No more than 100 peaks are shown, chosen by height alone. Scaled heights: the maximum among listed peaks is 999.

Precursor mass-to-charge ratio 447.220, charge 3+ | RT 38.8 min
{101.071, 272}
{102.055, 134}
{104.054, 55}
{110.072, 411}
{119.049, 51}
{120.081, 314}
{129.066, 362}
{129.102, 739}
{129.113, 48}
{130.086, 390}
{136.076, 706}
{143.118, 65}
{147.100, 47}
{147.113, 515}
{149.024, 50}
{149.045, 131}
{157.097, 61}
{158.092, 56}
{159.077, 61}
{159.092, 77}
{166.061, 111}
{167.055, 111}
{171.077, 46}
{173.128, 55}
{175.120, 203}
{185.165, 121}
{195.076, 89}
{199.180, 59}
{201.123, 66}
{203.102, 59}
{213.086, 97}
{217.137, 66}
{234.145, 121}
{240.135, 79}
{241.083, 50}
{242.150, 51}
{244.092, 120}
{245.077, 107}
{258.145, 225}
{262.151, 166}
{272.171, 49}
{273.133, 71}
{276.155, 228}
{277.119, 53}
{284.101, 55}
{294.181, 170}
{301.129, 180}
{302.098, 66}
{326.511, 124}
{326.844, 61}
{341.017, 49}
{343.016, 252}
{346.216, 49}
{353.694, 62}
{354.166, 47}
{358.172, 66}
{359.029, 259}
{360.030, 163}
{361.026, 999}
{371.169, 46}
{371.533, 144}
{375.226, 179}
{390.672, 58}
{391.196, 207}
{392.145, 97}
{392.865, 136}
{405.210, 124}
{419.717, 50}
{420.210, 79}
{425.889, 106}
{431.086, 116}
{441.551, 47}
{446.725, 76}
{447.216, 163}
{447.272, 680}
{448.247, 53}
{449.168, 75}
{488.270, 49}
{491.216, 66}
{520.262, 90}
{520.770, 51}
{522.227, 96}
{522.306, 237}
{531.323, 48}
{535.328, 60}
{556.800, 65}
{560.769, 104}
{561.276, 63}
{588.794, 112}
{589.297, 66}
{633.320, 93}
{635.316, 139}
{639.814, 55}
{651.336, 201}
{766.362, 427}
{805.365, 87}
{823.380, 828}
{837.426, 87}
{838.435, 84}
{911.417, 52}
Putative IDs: {"YHKNDM(+15.99)LQFK": "firm"}
Intensity explained: 32%
Bond coverage: 5 of 9
Protein: Sucrase-isomaltase, intestinal (Sis, F8VQM5)
Protein's organism: Mus musculus
Observed mass: 1338.638 Da
Stretches of unproven order: K3-M6, L7-Q8
Fragment annotation: 101.071 [Imm-Q], 104.054 [Imm-M], 110.072 [Imm-H], 120.081 [Imm-F], 129.102 [y1-H2O], 130.086 [y1-NH3], 136.076 [Imm-Y], 147.113 [y1], 273.133 [a2], 294.181 [y2], 301.129 [b2], 358.172 [int. KND], 392.865 [y9³⁺], 405.210 [y3-NH3], 425.889 [prec-CH4SO³⁺], 447.216 [prec³⁺], 488.270 [y8-CH4SO²⁺], 520.262 [y8²⁺], 535.328 [y4], 588.794 [y9²⁺], 589.297 [y9²⁺+i]

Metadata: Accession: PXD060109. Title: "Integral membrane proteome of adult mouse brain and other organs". Sampled organism(s): Mus musculus. Peptides were generated by digestion with trypsin.